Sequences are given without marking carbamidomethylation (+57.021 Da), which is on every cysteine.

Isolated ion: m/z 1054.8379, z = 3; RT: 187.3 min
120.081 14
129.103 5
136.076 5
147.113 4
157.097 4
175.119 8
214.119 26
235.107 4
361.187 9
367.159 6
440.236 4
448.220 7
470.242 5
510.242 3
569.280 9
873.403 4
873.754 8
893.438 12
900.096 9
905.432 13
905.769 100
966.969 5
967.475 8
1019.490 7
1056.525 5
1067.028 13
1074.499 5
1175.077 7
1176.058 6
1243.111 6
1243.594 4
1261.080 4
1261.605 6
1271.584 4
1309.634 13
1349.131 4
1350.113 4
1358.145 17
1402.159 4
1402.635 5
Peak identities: 120.081 is Imm-F | 136.076 is Imm-Y | 175.119 is y1 | 214.119 is b2 | 235.107 is internal-FS | 361.187 is b3 | 367.159 is internal-PPGD | 440.236 is y3 | 448.220 is b4 | 470.242 is y7^2 | 569.280 is y4 | 893.438 is y14^2 | 966.969 is y15^2 | 967.475 is y15^2+i | 1067.028 is y17^2 | 1175.077 is y19^2 | 1349.131 is y23-18^2 | 1358.145 is y23^2
Proposed sequence: VNFSPPGDTN[Deamidated]SLFPGTWYLERVDEQHR [near certain, 99%]
Modified residues: deamidation on N10
Chemical formula: C142H204N38O45
Calculated monoisotopic mass: 3161.4843 Da
Protein match: Hydroxymethylglutaryl-CoA synthase, mitochondrial (HMGCS2, P54868)
Measured neutral mass: 3161.492 Da

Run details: Species of origin: Homo sapiens. The sample: method: Q Exactive, LC-MS/MS. The digestion used trypsin. Acquired with HCD fragmentation.